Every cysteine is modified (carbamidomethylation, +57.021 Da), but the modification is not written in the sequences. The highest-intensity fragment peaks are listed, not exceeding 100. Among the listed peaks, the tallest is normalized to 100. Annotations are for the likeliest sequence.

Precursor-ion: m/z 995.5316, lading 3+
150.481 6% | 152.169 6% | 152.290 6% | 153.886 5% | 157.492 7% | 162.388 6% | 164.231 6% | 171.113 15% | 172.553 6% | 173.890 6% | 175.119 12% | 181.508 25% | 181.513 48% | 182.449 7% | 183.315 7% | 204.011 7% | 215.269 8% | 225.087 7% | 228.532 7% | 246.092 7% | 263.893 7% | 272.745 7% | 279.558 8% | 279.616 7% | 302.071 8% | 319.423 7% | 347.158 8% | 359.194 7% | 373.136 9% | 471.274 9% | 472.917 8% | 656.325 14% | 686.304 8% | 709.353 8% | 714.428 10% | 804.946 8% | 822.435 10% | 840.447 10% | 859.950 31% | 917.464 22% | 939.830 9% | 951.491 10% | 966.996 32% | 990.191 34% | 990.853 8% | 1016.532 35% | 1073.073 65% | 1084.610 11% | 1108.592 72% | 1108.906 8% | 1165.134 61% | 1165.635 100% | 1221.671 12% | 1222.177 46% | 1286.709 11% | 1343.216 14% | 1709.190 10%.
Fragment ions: b2 (171.11); y1 (175.12); EDQ internal (373.14); b6 (656.33); y7 (714.43); b8-H2O (822.44); b8 (840.45); y15++ (859.95); y16++ (917.46); y17++ (967.00); y18++ (1016.53); y19++ (1073.07); y10 (1084.61); y20++ (1108.59); y21++ (1165.13); y21++ isotope (1165.64); y22++ (1221.67); y24++ (1343.22)
Proposed sequence: GLEDQLLALVVDHERPDLQEQAAGLVR [99%]
PTMs: none
Molecular formula: C129H214N38O43
Monoisotopic mass: 2983.5727 Da
Share of listed intensity explained: 57%
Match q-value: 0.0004
Neutral mass: 2983.573 Da
Order not fixed by the main ion series: G1-L2, D4-Q5, H13-D17, L18-E20, Q21-V26

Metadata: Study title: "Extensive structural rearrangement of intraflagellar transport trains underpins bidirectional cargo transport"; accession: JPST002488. Sample origin: Chlamydomonas reinhardtii. Digestion: trypsin. The instrument used was Orbitrap Eclipse.